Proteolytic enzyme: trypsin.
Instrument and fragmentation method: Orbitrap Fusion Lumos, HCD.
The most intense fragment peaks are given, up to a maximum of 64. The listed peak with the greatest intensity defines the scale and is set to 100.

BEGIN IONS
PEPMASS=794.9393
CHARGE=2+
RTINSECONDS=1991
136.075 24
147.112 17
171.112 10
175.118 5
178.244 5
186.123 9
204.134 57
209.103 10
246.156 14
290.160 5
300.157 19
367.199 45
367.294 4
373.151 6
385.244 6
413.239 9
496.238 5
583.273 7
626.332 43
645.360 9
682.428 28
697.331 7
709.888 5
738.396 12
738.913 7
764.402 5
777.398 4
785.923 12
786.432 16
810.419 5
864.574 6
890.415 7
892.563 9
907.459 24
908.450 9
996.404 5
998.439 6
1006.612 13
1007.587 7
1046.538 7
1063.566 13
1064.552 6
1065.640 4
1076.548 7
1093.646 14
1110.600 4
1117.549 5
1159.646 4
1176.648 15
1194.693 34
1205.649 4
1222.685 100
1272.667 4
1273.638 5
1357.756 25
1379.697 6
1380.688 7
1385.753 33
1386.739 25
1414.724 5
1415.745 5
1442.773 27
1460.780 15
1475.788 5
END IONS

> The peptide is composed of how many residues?
Length: 14 residues.

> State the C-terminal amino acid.
K (lysine).

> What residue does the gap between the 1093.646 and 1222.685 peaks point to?
A gap of 129.039 fits glutamate (E), residue mass 129.043.

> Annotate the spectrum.
136.075 (immonium Y) | 147.112 (y1) | 171.112 (b2) | 186.123 (y2-18) | 204.134 (y2) | 300.157 (b3) | 367.199 (y3) | 385.244 (a4) | 413.239 (b4) | 496.238 (y4) | 583.273 (y5) | 645.360 (y11^2+) | 682.428 (b6) | 709.888 (y12^2+) | 738.396 (y13^2+) | 785.923 (prec-18^2+) | 786.432 (prec-17^2+) | 864.574 (a8) | 890.415 (y8-17) | 892.563 (b8) | 907.459 (y8) | 1006.612 (b9) | 1046.538 (y9-17) | 1063.566 (y9) | 1065.640 (a10) | 1093.646 (b10) | 1176.648 (y10) | 1194.693 (a11) | 1205.649 (b11-17) | 1222.685 (b11) | 1357.756 (a12) | 1385.753 (b12) | 1442.773 (b13) | 1475.788 (y13)

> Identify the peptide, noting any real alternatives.
LGEILRPLNSEYGK
Confidence in the match: confident, 99%

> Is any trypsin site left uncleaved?
Missed cleavages: none.